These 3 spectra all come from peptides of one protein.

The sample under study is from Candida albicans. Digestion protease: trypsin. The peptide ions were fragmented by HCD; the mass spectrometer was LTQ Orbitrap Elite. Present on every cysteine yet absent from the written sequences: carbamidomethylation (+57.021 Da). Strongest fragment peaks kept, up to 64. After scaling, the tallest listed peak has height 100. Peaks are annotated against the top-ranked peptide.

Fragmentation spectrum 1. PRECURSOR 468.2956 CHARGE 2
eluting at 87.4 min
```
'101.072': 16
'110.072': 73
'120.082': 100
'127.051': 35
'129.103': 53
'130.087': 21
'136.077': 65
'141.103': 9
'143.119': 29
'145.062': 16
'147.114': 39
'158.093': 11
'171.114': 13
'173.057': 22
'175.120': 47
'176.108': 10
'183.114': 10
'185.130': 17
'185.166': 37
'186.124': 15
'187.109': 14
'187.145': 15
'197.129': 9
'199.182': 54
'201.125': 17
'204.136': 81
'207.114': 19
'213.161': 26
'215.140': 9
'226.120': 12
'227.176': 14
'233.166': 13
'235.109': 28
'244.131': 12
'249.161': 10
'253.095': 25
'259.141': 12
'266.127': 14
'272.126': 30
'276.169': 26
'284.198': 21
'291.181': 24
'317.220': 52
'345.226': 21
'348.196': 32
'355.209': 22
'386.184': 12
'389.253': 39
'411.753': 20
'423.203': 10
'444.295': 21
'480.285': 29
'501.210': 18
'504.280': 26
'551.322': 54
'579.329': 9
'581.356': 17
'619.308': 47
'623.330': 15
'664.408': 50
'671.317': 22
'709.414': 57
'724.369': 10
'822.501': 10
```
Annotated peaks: 110.072 imm. H | 158.093 y1-NH3 | 175.120 y1 | 199.182 a2 | 227.176 b2 | 266.127 GAH internal | 284.198 b3 | 291.181 y5++ | 345.226 y3 | 355.209 y7++ | 411.753 y8++ | 444.295 y4 | 581.356 y5 | 709.414 y7 | 822.501 y8
Potential peptides:
1) LLGAHVLGR, near certain

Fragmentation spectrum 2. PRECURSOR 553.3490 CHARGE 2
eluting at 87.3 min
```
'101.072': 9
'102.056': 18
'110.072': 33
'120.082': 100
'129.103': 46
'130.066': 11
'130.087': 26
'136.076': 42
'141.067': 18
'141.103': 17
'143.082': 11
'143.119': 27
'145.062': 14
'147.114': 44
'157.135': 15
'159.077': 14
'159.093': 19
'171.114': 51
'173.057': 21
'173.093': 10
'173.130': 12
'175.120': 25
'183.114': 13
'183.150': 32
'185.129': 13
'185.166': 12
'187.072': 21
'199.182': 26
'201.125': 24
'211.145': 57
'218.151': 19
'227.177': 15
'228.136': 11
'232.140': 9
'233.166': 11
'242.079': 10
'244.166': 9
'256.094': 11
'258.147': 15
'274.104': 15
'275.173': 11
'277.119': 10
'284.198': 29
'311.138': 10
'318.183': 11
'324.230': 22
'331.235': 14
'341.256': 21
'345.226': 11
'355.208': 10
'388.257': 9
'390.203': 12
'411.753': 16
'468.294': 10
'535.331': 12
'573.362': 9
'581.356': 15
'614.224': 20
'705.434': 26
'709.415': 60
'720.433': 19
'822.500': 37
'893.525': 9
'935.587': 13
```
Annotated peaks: 110.072 imm. H | 143.119 a2 | 171.114 b2 | 175.120 y1 | 232.140 y2 | 284.198 b3 | 318.183 y6-NH3++ | 345.226 y3 | 355.208 y7++ | 411.753 y8++ | 468.294 y9++ | 581.356 y5 | 709.415 y7 | 822.500 y8 | 935.587 y9
Potential peptides:
1) VALLGAHVLGR, near certain

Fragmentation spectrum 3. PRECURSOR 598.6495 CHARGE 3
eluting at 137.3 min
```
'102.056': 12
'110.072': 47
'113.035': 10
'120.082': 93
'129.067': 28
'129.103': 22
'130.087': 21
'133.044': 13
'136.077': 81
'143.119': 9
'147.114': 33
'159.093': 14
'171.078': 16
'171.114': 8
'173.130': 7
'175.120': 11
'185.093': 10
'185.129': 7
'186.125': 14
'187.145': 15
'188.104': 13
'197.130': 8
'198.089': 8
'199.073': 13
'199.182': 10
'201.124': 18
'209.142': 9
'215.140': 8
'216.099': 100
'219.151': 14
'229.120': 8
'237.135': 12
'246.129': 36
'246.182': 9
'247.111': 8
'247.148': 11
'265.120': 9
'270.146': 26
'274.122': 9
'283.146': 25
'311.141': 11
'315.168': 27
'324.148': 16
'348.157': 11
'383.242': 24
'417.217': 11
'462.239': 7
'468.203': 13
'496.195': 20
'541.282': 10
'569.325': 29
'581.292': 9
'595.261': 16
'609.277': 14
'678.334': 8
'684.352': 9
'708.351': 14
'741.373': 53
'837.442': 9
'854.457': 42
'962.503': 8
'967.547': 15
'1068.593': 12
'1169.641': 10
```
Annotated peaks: 110.072 imm. H | 120.082 imm. F | 129.103 y1-H2O | 130.087 y1-NH3 | 136.077 imm. Y | 143.119 LG-CO internal | 147.114 y1 | 159.093 imm. W | 171.114 LG internal | 187.145 TL-CO internal | 188.104 a2 | 197.130 TL-H2O internal | 198.089 b2-H2O | 199.073 b2-NH3 | 209.142 HV-CO internal | 215.140 TL internal | 216.099 b2 | 219.151 VF-CO internal | 237.135 HV internal | 246.182 y2 | 247.111 YT-H2O internal | 247.148 VF internal | 265.120 YT internal | 283.146 FY-CO internal | 311.141 FY internal | 315.168 b3 | 324.148 WH internal | 383.242 y3 | 462.239 b4 | 496.195 GDWH internal | 569.325 y4 | 684.352 y5 | 741.373 y6 | 854.457 y7 | 967.547 y8 | 1068.593 y9 | 1169.641 y10
Potential peptides:
1) TNVFYTTLLGDWHVK, near certain

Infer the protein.
Cytochrome c peroxidase, mitochondrial (CCP1, Q5AEN1).

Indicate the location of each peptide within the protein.
VALLGAHVLGR (241-251), LLGAHVLGR (243-251), TNVFYTTLLGDWHVK (271-285).

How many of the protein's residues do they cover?
Sequence coverage is 7% (26 of 366 residues).